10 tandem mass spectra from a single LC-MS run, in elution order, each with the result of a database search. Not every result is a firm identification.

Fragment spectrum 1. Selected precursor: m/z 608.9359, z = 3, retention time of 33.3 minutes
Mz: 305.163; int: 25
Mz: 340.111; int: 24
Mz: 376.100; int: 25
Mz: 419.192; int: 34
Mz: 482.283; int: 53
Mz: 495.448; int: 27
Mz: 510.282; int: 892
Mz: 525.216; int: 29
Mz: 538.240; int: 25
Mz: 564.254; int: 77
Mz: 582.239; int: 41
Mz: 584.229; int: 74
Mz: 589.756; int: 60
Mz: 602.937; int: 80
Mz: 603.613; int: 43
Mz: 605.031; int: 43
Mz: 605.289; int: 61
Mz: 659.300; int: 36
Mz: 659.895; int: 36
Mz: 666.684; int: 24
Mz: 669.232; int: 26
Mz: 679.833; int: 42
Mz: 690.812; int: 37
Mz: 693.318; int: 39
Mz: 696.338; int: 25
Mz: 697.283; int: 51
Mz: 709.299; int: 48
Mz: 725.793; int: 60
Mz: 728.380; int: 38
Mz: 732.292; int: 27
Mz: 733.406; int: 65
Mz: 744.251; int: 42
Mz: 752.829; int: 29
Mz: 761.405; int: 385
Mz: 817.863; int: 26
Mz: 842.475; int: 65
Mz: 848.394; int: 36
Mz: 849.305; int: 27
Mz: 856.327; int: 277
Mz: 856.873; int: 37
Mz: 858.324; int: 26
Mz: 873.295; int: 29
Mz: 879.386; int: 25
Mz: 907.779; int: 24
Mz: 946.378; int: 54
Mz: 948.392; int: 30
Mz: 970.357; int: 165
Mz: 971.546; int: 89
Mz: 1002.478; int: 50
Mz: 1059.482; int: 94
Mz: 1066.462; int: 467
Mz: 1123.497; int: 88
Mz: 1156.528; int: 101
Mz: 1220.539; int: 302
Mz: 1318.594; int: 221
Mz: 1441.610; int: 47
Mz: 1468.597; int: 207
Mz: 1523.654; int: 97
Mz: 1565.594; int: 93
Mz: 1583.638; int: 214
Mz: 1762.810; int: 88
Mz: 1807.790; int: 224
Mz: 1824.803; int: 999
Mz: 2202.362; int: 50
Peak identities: 419.192 y3 +DER | 744.251 y5 +D[Cation:Al]W | 873.295 y6 +E | 970.357 y7 +P | 1468.597 y12 | 1583.638 y13 +D | 1220.539 b11 | 584.229 y9-H2O++ | 725.793 y12-H2O++ | 1565.594 y13-H2O | 602.937 precursor-H2O+++ | 1824.803 precursor
Matches:
#1 IKDPDASKPEDWDER plus an aluminium ion in place of three protons (+23.958 Da), site not determined [0.90]
Species: Homo sapiens

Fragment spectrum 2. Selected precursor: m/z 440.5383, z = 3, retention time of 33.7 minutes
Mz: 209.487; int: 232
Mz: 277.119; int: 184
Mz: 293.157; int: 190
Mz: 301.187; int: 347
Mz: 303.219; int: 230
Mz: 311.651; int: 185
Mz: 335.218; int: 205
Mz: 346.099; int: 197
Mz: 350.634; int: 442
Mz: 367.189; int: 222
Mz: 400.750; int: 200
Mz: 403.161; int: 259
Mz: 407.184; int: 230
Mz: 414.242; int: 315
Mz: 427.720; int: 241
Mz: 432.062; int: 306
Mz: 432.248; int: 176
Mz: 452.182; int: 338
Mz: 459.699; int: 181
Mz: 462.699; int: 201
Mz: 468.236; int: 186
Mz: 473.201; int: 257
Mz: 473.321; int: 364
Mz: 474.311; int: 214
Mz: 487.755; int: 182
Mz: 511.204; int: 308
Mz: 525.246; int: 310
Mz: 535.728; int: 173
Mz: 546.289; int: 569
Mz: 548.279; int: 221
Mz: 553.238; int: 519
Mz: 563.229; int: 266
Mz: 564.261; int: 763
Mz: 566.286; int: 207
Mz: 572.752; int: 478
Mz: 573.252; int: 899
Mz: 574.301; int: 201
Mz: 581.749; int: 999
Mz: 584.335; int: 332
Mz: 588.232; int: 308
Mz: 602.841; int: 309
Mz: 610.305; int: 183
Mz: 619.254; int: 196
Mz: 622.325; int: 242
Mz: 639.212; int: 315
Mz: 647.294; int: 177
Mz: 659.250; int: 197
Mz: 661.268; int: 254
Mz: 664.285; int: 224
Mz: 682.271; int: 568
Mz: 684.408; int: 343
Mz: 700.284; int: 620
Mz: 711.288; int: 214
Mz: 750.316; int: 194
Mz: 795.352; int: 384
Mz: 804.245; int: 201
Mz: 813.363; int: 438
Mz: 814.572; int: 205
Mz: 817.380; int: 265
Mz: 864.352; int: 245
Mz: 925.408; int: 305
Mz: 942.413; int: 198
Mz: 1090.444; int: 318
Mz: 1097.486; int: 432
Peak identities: 303.219 y2 +KR | 432.248 y3 +E | 700.284 y5 +E[Cation:Al]D | 813.363 y6 +I | 407.184 y6++ | 942.413 y7 +E | 553.238 y8++ +Y | 573.252 b9++ | 414.242 y3-H2O | 682.271 y5-H2O | 795.352 y6-H2O | 462.699 y7-H2O++
Matches:
#1 LTYEIEDEKR with an aluminium ion in place of three protons (+23.958 Da); the site is not settled [0.90]
Species: Homo sapiens

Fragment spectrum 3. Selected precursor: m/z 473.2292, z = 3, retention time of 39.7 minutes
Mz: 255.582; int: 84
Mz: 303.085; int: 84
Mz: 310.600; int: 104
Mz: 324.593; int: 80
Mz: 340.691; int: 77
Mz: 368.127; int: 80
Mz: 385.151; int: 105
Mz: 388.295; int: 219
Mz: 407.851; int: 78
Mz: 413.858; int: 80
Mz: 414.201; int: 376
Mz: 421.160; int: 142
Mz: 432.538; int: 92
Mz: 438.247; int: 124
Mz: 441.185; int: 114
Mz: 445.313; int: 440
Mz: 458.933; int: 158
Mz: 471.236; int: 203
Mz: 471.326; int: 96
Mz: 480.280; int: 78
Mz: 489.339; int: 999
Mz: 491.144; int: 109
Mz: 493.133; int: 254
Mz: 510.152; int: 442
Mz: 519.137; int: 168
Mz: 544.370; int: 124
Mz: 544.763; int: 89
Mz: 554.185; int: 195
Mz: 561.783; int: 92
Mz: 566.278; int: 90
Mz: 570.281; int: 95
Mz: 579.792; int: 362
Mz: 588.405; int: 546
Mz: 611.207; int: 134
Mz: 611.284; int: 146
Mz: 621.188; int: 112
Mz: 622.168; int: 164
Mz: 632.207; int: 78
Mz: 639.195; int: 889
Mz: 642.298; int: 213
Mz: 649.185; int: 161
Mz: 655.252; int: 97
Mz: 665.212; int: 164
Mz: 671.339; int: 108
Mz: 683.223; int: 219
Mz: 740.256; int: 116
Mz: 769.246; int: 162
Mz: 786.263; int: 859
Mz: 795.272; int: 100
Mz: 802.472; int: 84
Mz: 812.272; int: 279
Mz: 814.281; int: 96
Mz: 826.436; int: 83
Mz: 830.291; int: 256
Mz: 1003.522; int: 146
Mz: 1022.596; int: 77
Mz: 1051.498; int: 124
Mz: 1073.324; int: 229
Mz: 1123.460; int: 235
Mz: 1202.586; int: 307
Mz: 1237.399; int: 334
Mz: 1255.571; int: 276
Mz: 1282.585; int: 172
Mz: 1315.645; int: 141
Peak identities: 388.295 y3 +IKK | 489.339 y4 +T | 588.405 y5 +V | 566.278 y9++ | 1202.586 y10 +A | 554.185 b5 | 683.223 b6 +E | 830.291 b7 +F | 471.326 y4-H2O | 665.212 b6-H2O | 812.272 b7-H2O
Matches:
#1 TNAENEFVTIKK plus an aluminium ion in place of three protons (+23.958 Da), site not determined [0.90]
Species: Homo sapiens

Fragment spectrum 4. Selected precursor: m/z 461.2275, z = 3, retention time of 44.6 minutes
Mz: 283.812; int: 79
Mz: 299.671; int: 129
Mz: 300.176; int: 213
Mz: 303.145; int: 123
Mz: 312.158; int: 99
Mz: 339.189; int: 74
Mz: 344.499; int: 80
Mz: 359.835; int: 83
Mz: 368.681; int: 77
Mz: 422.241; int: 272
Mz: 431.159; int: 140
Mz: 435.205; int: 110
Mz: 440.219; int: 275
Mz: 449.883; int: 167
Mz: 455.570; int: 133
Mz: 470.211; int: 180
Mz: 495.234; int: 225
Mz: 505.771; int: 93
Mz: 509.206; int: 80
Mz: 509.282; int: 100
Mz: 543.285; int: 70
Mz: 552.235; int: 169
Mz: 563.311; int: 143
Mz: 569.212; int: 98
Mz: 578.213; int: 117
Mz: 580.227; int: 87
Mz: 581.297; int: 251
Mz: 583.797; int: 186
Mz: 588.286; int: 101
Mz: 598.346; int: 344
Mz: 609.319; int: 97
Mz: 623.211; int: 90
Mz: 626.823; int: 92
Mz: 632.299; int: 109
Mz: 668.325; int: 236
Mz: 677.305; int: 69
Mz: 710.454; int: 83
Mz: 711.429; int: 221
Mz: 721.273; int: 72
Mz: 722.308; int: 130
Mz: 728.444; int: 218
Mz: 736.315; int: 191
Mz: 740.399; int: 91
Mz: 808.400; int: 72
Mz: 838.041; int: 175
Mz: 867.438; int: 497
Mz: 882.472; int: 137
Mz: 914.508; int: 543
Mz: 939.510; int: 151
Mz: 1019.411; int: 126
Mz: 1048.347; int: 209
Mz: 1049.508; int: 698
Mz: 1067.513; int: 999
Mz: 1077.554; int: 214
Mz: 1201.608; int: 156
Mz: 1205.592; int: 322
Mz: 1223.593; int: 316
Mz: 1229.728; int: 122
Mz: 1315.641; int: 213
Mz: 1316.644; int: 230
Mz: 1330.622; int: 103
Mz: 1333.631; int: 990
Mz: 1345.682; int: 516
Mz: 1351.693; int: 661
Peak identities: 728.444 y6 | 422.241 y7++ +D | 914.508 y8 +A | 1067.513 y9 +E[Cation:Al] | 583.797 y10++ +V | 598.346 y5-NH3 | 299.671 y5-NH3++ | 711.429 y6-NH3 | 1049.508 y9-H2O
Matches:
#1 QSVEADINGLRR with an aluminium ion in place of three protons (+23.958 Da) (unlocalised) [0.40]

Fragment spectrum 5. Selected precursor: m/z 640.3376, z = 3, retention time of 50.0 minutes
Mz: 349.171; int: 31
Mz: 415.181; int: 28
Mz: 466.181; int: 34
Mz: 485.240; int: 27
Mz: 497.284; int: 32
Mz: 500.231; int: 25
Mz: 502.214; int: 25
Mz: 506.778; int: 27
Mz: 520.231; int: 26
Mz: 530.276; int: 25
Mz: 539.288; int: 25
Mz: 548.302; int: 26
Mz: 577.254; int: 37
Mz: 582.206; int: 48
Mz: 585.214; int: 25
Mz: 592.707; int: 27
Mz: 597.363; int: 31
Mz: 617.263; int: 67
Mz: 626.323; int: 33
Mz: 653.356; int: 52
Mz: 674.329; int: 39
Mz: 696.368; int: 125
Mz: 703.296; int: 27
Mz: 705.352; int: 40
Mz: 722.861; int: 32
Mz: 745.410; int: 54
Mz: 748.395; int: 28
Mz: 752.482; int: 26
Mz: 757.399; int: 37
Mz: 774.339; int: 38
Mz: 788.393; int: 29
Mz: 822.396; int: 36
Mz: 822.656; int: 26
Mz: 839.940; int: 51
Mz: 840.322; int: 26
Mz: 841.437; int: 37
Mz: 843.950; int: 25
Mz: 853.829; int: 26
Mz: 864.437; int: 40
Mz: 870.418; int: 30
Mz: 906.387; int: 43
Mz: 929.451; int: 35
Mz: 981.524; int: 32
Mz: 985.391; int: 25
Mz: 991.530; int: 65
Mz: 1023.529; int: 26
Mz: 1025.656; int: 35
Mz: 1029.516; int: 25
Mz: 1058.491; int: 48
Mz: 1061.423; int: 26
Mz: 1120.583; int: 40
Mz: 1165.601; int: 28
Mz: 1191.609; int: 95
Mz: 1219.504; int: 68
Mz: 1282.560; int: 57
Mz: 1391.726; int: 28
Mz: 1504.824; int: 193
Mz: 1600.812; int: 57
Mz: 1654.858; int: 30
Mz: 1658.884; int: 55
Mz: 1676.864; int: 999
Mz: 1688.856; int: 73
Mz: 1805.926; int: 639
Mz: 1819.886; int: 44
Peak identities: -
Matches: none found

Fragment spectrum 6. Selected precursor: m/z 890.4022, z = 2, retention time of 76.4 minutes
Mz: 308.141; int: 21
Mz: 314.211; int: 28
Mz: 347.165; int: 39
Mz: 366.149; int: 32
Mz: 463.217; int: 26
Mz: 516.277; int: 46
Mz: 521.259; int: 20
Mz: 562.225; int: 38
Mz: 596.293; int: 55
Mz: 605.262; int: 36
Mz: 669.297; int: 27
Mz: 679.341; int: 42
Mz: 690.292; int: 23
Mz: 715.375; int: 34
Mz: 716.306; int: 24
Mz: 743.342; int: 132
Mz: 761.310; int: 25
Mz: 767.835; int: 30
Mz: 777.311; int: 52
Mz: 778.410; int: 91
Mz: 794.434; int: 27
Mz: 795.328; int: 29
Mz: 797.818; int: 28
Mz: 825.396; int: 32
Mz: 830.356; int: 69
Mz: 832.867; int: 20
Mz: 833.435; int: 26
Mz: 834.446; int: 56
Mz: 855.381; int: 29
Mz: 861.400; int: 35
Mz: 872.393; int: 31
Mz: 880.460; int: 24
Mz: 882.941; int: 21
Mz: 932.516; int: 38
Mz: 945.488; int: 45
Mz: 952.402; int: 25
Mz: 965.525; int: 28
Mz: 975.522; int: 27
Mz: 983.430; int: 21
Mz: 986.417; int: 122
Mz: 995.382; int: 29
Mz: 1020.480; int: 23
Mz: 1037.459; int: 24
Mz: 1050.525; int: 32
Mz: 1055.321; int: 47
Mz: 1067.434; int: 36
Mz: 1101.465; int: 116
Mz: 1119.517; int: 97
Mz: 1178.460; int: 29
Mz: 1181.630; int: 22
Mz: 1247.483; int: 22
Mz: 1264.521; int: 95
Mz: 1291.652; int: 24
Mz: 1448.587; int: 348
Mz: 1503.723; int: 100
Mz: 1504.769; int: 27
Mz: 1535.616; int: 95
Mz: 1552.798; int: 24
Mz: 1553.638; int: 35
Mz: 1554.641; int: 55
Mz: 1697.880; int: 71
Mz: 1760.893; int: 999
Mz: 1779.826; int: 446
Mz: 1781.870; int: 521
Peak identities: 743.342 y6 | 872.393 y7 +E | 986.417 y8 +N | 1101.465 y9 +D | 1264.521 y10 +Y | 1553.638 y12 +SW[Oxidation] | 777.311 y12++ | 314.211 b3 +LIS | 516.277 b4 +W[Oxidation] | 679.341 b5 +Y | 1037.459 b8 +DNE | 1247.483 y10-NH3 | 1448.587 y11-H2O | 1535.616 y12-H2O | 1554.641 y12 isotope
Matches:
#1 LISW[Oxidation]YDNEFGYSNR [0.90]
Calculated mass: 1778.7900 Da; Explained intensity: 26%; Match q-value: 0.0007; Species: Homo sapiens; Residues whose order the peaks leave open: F9-R14

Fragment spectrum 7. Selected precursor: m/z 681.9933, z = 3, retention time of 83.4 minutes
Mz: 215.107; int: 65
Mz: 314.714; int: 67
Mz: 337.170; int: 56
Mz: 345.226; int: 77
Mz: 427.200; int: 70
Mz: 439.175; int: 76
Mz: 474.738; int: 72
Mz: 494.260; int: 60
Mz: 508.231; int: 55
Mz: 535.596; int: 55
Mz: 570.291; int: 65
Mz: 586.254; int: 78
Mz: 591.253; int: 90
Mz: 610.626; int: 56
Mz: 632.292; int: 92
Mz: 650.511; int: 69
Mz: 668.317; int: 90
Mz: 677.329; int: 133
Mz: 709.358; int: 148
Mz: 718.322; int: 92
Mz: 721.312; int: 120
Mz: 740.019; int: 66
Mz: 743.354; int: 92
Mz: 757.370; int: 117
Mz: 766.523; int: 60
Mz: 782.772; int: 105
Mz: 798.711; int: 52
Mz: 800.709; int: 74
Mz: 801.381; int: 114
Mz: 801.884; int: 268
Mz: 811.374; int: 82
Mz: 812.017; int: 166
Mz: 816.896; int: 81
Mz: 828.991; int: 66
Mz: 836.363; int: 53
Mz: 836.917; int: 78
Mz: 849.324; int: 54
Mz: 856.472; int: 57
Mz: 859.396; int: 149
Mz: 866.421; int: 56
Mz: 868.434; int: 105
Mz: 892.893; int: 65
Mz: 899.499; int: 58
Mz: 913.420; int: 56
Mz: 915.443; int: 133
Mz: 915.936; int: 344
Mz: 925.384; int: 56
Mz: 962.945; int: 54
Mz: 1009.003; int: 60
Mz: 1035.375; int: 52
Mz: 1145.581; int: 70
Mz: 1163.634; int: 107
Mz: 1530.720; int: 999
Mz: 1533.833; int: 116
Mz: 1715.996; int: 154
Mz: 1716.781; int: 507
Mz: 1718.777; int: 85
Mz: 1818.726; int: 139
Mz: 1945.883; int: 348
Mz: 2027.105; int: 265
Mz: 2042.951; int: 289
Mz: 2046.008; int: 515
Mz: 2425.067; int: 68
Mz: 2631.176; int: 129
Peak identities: 868.434 y7 | 1530.720 y13 | 801.381 y14++ +A | 1716.781 y15 +D | 915.443 y16++ +I | 610.626 y16+++ | 892.893 b16++
Matches:
#1 VDIDAPDVDVHGPDW[Oxidation]HLK [0.30]
#2 VDIDAPDVDVHGP[Oxidation]DWHLK [0.05]
Localization is not certain.

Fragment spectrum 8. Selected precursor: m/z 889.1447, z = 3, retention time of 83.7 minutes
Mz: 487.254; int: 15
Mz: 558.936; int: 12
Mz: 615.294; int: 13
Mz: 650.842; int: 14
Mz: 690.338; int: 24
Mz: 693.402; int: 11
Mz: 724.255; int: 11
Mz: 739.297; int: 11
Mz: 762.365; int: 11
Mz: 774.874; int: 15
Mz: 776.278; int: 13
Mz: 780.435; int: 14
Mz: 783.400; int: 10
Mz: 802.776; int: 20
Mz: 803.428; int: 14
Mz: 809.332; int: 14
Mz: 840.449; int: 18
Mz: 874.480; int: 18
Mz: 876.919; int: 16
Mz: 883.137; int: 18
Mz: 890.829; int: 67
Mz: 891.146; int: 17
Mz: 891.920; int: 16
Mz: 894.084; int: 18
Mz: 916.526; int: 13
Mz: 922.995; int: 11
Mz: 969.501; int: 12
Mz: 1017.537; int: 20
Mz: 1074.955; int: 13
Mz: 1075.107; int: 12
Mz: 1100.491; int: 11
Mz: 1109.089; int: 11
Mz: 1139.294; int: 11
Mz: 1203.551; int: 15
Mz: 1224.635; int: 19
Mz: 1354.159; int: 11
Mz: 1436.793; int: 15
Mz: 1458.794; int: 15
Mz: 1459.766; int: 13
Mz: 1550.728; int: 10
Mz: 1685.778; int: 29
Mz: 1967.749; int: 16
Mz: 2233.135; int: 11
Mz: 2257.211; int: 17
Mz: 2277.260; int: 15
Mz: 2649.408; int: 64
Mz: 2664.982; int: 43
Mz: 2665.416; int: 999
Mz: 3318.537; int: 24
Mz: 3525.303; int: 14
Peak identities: 690.338 y6 | 803.428 y7 +L | 916.526 y8 +L | 1436.793 y12 | 783.400 y13++ +E | 1458.794 b12 | 969.501 b8-H2O | 922.995 b15-H2O++ | 883.137 precursor-H2O+++ | 2665.416 precursor
Matches:
#1 FLEQQNKVLETKW[Trp->Kynurenin]TLLQEQGTK [0.40]

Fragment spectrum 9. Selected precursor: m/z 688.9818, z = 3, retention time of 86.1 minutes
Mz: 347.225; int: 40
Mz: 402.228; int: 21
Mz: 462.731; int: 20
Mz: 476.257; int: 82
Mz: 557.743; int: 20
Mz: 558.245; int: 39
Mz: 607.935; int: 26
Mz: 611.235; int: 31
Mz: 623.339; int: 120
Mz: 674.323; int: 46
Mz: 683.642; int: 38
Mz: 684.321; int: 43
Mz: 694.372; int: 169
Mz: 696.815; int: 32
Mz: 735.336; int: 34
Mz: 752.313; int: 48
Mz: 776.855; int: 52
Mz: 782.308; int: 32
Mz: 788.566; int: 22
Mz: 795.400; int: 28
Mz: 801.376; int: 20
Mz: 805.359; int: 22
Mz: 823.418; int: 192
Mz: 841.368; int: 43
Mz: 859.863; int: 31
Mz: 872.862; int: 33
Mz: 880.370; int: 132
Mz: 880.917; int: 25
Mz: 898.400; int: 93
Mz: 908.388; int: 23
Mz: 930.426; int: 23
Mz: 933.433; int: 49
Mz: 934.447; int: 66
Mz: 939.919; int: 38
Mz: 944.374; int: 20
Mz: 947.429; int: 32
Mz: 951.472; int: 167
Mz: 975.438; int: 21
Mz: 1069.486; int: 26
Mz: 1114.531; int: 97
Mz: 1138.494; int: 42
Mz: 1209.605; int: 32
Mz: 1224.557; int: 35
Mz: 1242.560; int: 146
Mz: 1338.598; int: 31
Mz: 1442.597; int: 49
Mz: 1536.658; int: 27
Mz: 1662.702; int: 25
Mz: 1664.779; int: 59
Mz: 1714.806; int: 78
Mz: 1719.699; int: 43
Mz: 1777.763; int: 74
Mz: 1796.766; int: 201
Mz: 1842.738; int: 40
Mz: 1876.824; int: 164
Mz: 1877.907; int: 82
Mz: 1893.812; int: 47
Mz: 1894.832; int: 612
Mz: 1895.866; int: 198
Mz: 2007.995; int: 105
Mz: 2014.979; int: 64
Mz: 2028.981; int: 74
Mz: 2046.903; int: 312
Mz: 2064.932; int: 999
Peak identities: 347.225 y3 +ISK | 623.339 y5 +FE | 694.372 y6 +A | 823.418 y7 +E | 951.472 y8 +Q | 1114.531 y9 +Y | 898.400 y15++ | 1894.832 y16 +V | 752.313 b7 | 880.370 b8 +Q | 1442.597 b13 | 934.447 y8-NH3 | 1777.763 y15-H2O | 1876.824 y16-H2O | 2064.932 precursor
Matches:
#1 GIVDQSQQAYQEAFEISK + an aluminium ion in place of three protons (+23.958 Da) (site open) [0.90]
Species: Homo sapiens

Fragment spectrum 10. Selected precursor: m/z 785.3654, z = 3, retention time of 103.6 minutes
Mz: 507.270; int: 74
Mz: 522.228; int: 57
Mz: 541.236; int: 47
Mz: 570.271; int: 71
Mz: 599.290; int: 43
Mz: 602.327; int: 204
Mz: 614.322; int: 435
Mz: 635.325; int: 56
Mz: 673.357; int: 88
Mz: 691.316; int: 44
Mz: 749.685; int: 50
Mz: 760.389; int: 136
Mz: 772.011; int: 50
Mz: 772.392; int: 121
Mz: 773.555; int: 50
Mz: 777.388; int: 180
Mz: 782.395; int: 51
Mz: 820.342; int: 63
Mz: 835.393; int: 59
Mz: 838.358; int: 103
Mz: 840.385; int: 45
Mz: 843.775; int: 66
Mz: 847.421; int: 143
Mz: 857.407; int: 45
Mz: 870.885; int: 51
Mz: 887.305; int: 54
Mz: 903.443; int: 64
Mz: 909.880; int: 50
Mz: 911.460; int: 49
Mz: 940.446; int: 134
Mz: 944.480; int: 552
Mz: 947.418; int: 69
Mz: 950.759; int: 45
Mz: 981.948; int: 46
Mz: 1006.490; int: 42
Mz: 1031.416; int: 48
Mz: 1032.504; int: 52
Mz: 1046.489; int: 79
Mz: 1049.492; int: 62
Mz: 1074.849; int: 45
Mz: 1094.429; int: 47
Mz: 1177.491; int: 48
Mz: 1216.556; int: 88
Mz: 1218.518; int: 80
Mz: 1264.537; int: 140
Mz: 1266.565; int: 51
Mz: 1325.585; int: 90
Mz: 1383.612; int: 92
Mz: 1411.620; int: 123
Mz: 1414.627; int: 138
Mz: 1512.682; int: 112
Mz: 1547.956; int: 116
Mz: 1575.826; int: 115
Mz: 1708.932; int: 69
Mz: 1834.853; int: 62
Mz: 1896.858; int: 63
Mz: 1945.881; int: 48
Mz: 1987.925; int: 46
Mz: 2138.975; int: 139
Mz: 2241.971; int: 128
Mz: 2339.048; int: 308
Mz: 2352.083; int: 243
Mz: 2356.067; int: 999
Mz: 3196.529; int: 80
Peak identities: 614.322 y6 | 777.388 y7 +Y | 940.446 y8 +Y | 1216.556 y10 +FE | 1834.853 y16 | 870.885 b14++ | 1049.492 b9-H2O
Matches:
#1 Q[Deamidated]KDFLDGVYAFEYYPSTPGR [0.45]
#2 QKDFLDGVYAFEYYPSTPGR picked at isotope +1 [0.30]
Either deamidation, or the instrument picked a heavier isotope.

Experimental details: This sample is of Homo sapiens origin. Sample conditions: material: esophageal biopsy. enzyme=trypsin. Instrument: timsTOF Pro 2.